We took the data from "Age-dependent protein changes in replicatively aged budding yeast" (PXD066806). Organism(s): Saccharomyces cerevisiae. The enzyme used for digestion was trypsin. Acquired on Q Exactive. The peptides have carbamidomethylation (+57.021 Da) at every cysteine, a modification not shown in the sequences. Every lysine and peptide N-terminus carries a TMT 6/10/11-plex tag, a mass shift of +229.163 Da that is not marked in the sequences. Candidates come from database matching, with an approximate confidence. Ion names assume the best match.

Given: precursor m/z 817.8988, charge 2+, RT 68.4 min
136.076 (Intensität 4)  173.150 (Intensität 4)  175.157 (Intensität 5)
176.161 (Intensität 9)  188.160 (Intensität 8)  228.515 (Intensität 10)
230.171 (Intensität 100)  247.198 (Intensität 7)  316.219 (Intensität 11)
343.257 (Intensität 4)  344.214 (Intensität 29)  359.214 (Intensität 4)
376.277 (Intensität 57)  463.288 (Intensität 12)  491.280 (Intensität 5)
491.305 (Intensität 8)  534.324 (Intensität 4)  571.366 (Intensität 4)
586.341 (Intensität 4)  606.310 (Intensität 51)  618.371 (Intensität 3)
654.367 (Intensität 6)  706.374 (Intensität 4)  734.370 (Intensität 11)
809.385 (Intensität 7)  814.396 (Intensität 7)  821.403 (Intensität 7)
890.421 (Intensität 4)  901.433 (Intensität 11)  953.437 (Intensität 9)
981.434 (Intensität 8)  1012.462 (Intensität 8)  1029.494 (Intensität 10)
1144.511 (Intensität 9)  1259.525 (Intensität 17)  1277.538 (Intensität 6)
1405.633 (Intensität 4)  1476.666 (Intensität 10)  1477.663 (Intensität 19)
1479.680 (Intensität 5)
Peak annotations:
cleaved tag 230.171
y1 376.277
b3 606.310
b1 344.214
b8 1259.525
a2 463.288
a1 316.219
b4 734.370
y5 901.433
y6 1029.494
a6 953.437
y2 491.305
y6-NH3 1012.462
b6 981.434
y4 814.396
p-NH3++ 809.385
b5 821.403
y3 654.367
b2 491.280
a4 706.374
imm(Y) 136.076
Suggested sequence: NFDQSCYDK (very strong)
Chemical formula: C65[13C]8H109N15[15N]2O23S; Calculated monoisotopic mass: 1633.7812 Da; Explained intensity: 76%; Bonds covered: 8 of 8; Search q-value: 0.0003; Neutral mass: 1633.783 Da; Order not fixed by the main ion series: none